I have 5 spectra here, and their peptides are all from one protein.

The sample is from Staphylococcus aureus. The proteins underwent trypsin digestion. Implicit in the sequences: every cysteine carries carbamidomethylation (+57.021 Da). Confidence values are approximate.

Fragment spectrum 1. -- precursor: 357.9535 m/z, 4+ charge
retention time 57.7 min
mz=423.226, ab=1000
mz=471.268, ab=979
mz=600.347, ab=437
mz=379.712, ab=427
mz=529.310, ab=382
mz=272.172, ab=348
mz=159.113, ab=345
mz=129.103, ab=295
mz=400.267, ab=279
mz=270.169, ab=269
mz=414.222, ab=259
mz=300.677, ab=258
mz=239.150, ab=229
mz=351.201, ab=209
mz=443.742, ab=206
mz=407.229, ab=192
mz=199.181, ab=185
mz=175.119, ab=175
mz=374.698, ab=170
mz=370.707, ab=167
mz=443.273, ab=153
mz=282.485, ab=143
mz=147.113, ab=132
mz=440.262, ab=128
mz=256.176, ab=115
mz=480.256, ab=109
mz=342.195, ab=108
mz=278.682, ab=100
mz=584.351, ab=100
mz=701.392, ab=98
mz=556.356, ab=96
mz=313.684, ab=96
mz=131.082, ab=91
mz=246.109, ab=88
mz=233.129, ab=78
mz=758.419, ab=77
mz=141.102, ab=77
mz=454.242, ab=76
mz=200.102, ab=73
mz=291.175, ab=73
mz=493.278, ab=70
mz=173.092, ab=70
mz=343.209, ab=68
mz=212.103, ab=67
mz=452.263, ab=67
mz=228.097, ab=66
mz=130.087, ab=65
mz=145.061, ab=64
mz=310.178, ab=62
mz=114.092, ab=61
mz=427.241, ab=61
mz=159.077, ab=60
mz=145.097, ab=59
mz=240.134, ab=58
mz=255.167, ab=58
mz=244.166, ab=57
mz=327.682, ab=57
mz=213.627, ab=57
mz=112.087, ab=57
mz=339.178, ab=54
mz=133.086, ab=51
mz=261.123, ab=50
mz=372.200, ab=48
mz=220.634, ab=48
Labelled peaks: 175.119 = y1; 272.172 = y2; 400.267 = y3; 529.310 = y4; 600.347 = y5; 300.677 = y5^2; 701.392 = y6; 351.201 = y6^2; 758.419 = y7; 379.712 = y7^2; 423.226 = y8^2; 282.485 = y8^3; 256.176 = b2; 471.268 = b4; 584.351 = b5; 342.195 = y6-H2O^2; 370.707 = y7-H2O^2; 414.222 = y8-H2O^2; 239.150 = b2-NH3; 454.242 = b4-NH3; 327.682 = b6-NH3^2; 443.273 = a4; 556.356 = a5; 131.082 = internal-GT-CO; 145.061 = internal-SG; 145.097 = internal-TA-CO; 159.077 = internal-GT; 173.092 = internal-TA; 228.097 = internal-SGT-H2O; 246.109 = internal-SGT; 372.200 = internal-RTN; 112.087 = Imm-R-NH3
Interpretation: VRTNLSGTAEKPR, 99%

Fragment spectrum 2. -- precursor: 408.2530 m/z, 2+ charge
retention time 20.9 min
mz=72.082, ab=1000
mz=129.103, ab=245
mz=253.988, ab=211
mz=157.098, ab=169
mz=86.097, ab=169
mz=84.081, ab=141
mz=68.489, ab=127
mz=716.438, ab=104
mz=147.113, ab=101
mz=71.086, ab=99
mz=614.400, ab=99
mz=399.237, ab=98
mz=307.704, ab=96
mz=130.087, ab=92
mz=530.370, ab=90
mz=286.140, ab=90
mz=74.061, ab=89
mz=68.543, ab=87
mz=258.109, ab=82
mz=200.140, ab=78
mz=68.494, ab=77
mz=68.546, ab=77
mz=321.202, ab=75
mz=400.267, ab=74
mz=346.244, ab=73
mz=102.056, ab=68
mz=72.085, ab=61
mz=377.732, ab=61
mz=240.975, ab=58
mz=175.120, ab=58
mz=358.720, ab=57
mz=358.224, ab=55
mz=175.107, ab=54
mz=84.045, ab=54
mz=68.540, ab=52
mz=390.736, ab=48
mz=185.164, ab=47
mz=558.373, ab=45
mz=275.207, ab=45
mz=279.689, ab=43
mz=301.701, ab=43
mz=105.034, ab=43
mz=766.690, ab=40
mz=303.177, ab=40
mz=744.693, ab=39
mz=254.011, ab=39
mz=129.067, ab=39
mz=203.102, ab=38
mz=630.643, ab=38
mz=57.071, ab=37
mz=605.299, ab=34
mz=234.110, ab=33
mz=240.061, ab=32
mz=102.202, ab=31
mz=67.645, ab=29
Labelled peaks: 147.113 = y1; 275.207 = y2; 346.244 = y3; 530.370 = y5; 716.438 = y7; 358.720 = y7^2; 157.098 = b2; 286.140 = b3; 130.087 = y1-NH3; 321.202 = y6-H2O^2; 129.103 = a2; 200.140 = internal-AK; 258.109 = internal-GEA; 72.082 = Imm-V; 84.045 = Imm-E-H2O; 84.081 = Imm-K-NH3; 86.097 = Imm-L/I; 102.056 = Imm-E
Interpretation: VGEAIAKK, 99%

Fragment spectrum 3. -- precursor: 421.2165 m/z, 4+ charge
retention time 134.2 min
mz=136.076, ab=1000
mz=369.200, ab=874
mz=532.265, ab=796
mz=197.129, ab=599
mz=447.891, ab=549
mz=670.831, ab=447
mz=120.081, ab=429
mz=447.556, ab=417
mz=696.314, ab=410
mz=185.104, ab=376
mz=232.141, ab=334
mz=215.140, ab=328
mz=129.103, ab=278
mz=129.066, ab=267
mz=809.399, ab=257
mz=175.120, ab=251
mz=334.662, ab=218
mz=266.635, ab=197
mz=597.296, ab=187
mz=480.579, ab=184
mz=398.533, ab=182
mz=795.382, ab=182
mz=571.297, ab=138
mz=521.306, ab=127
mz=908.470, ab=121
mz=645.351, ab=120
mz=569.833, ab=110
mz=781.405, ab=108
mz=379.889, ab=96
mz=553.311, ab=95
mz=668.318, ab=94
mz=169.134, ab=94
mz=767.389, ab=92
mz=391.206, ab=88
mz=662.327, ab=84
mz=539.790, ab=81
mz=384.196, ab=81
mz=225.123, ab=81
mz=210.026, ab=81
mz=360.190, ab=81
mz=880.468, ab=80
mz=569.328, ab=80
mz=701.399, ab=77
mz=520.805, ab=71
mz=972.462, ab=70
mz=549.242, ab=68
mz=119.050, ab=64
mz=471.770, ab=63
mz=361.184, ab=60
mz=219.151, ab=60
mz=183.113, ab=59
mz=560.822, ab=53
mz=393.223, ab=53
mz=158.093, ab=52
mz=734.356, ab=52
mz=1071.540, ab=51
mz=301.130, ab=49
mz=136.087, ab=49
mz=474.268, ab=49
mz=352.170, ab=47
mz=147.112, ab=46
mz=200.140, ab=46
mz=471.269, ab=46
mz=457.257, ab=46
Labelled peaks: 175.120 = y1; 232.141 = y2; 369.200 = y3; 185.104 = y3^2; 532.265 = y4; 266.635 = y4^2; 645.351 = y5; 360.190 = y9^3; 597.296 = y10^2; 398.533 = y10^3; 670.831 = y11^2; 447.556 = y11^3; 480.579 = y12^3; 158.093 = y1-NH3; 352.170 = y3-NH3; 225.123 = b2-H2O; 215.140 = a2; 301.130 = internal-YH; 120.081 = Imm-F; 136.076 = Imm-Y; 447.891 = y11^3 iso1
Interpretation: EIVFDRGGYLYHGR, 99%

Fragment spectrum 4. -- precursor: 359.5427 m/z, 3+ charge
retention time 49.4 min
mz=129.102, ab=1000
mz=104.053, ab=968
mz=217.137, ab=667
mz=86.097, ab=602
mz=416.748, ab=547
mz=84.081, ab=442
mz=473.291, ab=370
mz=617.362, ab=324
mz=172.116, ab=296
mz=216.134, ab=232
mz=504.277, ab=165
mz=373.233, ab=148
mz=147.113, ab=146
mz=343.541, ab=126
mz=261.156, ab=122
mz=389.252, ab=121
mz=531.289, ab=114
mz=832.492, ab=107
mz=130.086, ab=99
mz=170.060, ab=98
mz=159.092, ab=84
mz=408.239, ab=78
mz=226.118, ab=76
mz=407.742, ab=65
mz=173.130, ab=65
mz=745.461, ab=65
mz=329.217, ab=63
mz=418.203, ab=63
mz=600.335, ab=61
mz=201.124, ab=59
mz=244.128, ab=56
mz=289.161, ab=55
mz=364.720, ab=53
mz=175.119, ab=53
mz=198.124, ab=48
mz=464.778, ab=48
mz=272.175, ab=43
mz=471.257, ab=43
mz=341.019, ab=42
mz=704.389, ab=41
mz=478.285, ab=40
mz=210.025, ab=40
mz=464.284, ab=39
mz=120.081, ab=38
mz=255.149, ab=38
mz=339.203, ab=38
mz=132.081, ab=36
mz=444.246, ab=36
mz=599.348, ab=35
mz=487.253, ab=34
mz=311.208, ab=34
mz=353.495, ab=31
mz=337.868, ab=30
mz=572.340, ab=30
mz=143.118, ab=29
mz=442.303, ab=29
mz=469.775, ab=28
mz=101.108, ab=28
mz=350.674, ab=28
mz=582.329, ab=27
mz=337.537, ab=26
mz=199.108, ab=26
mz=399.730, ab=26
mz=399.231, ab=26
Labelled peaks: 147.113 = y1; 261.156 = y2; 389.252 = y3; 504.277 = y4; 617.362 = y5; 745.461 = y6; 373.233 = y6^2; 832.492 = y7; 416.748 = y7^2; 473.291 = y8^2; 129.102 = y1-H2O; 130.086 = y1-NH3; 244.128 = y2-NH3; 487.253 = y4-NH3; 599.348 = y5-H2O; 600.335 = y5-NH3; 364.720 = y6-NH3^2; 407.742 = y7-H2O^2; 408.239 = y7-NH3^2; 464.284 = y8-H2O^2; 464.778 = y8-NH3^2; 399.730 = b7-H2O^2; 217.137 = a2; 173.130 = internal-IS-CO; 198.124 = internal-SK-H2O; 201.124 = internal-IS; 216.134 = internal-SK; 311.208 = internal-ISK-H2O; 329.217 = internal-ISK; 442.303 = internal-ISKI; 444.246 = internal-SKID; 471.257 = internal-IDKN; 84.081 = Imm-K-NH3; 86.097 = Imm-L/I; 101.108 = Imm-K; 104.053 = Imm-M
Interpretation: MISKIDKNK, 99%

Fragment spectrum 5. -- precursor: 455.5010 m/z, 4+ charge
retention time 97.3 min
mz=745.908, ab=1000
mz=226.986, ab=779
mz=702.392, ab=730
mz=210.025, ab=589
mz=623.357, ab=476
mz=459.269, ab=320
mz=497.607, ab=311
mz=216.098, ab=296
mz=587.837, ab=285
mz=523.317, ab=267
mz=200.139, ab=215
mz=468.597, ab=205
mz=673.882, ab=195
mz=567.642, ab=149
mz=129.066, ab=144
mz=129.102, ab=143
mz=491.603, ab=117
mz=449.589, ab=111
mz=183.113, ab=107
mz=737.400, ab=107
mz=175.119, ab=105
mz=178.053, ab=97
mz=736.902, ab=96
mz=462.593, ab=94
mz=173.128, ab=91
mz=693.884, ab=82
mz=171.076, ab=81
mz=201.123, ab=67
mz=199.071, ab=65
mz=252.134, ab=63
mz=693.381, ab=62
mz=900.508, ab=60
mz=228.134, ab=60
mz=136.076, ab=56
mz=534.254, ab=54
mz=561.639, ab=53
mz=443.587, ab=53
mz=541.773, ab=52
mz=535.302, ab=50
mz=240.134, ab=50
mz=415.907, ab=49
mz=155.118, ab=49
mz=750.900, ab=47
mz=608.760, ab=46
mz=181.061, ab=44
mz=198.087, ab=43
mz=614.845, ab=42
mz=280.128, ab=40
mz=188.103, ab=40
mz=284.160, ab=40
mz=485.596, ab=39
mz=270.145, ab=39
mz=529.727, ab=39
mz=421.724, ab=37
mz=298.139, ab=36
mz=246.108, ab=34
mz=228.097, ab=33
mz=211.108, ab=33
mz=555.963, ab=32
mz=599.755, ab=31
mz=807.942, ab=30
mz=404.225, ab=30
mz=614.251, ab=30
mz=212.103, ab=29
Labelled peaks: 175.119 = y1; 459.269 = y7^2; 523.317 = y8^2; 587.837 = y9^2; 623.357 = y10^2; 415.907 = y10^3; 673.882 = y11^2; 449.589 = y11^3; 702.392 = y12^2; 468.597 = y12^3; 745.908 = y13^2; 497.607 = y13^3; 535.302 = y14^3; 216.098 = b2; 900.508 = y7-NH3; 614.845 = y10-NH3^2; 693.381 = y12-H2O^2; 693.884 = y12-NH3^2; 736.902 = y13-H2O^2; 737.400 = y13-NH3^2; 198.087 = b2-H2O; 199.071 = b2-NH3; 188.103 = a2; 173.128 = internal-LS-CO; 183.113 = internal-LS-H2O; 200.139 = internal-NL-CO; 201.123 = internal-LS; 228.097 = internal-SGT-H2O; 228.134 = internal-NL; 246.108 = internal-SGT; 136.076 = Imm-Y
Interpretation: TNLSGTAEKPRLNVYR, 99%

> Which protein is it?
Large ribosomal subunit protein uL18 (rplR, Q99S37).

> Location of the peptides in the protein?
MISKIDKNK (1-9), VRTNLSGTAEKPR (18-30), TNLSGTAEKPRLNVYR (20-35), VGEAIAKK (76-83), EIVFDRGGYLYHGR (91-104).

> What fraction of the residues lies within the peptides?
Of the 119 residues in the protein, the peptides cover 49, or 41%.